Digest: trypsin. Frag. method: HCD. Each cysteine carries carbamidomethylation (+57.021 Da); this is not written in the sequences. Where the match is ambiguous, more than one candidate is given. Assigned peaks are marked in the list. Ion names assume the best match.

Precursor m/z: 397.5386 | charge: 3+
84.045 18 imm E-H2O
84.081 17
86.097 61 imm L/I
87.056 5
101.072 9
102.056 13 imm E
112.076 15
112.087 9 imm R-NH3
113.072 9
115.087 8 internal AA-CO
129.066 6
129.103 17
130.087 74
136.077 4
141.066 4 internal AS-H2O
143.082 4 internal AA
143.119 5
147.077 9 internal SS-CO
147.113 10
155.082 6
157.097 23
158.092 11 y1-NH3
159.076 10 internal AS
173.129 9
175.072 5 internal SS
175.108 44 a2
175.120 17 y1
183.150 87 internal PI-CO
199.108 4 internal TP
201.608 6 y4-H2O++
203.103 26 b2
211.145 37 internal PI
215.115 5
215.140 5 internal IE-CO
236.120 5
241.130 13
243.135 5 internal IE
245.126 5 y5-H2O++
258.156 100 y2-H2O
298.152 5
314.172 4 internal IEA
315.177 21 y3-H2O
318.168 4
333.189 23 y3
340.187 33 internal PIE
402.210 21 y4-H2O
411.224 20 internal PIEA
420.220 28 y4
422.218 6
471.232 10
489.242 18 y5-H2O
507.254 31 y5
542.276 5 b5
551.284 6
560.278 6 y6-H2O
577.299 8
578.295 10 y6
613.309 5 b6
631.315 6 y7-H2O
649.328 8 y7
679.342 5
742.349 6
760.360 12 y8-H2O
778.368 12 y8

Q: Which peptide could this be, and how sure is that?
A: TTPIEAASSGTR
Confidence: 99%
Runners-up: -

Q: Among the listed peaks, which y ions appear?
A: y1, y3, y4, y5, y6, y7 and y8.

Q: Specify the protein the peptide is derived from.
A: Hematopoietic lineage cell-specific protein (HCLS1, P14317), residues 225 to 236.

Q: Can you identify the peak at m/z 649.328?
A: The ion y7 accounts for m/z 649.328: the last 7 residues (AASSGTR), charge 1+.